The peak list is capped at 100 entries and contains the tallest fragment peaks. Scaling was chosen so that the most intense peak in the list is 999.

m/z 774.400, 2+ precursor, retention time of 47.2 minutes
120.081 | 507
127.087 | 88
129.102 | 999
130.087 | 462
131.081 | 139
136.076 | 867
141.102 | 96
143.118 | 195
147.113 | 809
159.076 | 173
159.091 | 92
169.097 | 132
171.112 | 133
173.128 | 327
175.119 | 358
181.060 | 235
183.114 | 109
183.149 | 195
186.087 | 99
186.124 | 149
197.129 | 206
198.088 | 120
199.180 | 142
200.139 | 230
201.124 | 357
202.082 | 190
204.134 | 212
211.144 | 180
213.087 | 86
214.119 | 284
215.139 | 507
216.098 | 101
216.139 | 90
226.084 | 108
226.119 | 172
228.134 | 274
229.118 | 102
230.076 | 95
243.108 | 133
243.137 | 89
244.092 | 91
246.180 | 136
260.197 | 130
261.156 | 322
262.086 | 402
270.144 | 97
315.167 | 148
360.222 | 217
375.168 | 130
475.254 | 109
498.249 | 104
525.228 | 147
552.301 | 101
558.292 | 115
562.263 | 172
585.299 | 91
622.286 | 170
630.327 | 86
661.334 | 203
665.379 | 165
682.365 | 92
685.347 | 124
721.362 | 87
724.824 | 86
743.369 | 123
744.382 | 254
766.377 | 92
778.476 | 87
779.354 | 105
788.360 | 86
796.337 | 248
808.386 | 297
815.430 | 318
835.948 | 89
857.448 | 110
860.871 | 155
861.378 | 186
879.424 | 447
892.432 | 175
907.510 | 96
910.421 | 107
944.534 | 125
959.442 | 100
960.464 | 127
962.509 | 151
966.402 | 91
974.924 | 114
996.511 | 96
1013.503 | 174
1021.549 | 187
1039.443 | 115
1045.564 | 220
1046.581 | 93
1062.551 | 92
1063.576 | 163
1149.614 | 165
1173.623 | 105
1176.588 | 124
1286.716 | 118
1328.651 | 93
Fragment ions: 147.113: y1 +K; 562.263: y5; 661.334: y6 +V; 944.534: y9 +GLI; 1045.564: y10 +T; 1173.623: y11 +Q; 1286.716: y12 +L; 262.086: b2 +NM(+15.99); 375.168: b3 +L; 129.102: y1-H2O; 130.087: y1-NH3; 198.088: b2-CH4SO; 159.091: imm(W)
Proposed peptide: NM(+15.99)LQTGLIVGGWDK
P(correct): 0.99
Monoisotopic mass: 1546.7814 Da
Matched intensity: 21%
Bond coverage: 7 of 13
Measured neutral mass: 1546.785 Da
Stretches of unproven order: N1-M2, G6-I8, G10-D13
Likely also present: LNDNKPPFSISNIASVM(+15.99)DVGGK [z=3] - 204.134: y2; 228.134: b2; 261.156: y3; 360.222: y4; 475.254: y5; 585.299: b5; 622.286: y6; 808.386: y8; 879.424: y9; 1013.503: b9

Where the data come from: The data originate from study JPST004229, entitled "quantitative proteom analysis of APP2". Biological source: Arabidopsis thaliana. Protein digestion was performed with trypsin. Mass spectrometer: Orbitrap Exploris 480. Fragmentation method: HCD.